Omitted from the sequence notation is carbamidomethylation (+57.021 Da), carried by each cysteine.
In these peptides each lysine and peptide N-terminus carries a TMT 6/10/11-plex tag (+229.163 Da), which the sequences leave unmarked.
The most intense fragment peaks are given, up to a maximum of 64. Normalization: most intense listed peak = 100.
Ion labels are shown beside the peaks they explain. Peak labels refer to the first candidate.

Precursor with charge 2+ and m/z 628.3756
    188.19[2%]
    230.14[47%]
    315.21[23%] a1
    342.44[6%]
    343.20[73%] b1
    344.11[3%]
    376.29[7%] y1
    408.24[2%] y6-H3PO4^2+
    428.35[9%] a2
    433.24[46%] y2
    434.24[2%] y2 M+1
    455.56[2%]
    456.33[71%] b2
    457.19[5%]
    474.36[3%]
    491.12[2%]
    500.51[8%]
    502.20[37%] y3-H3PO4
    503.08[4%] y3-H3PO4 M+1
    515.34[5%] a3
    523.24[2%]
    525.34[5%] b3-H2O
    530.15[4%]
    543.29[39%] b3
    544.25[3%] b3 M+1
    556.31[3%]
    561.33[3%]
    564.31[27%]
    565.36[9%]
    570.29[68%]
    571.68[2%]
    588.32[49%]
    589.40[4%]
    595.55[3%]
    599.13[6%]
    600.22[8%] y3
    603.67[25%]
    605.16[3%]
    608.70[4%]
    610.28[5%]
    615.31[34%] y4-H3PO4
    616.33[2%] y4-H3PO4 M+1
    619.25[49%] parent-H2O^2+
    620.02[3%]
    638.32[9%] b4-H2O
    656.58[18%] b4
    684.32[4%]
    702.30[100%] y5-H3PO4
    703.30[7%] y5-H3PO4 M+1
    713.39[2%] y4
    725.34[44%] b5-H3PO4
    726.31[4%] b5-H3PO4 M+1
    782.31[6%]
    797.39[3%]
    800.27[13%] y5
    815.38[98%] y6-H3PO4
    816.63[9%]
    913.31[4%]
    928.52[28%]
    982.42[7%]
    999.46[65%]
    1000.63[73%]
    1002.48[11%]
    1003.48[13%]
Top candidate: LLSIS[Phospho]GK
P(correct): 0.70
Other contenders: LLSLS[Phospho]GK (0.25)
These differ only by I and L, which have the same mass.
Neutral mass: 1254.737 Da

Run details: Sampled organism(s): Homo sapiens. The sample: strain: HEK293T; material: cells; extract: phosphopeptide enrichment (Fe-NTA); fraction: 1. The proteins had been digested by trypsin. Instrument = Orbitrap Fusion Lumos; fragmentation = CID. Fragment tolerance: 0.5 m/z.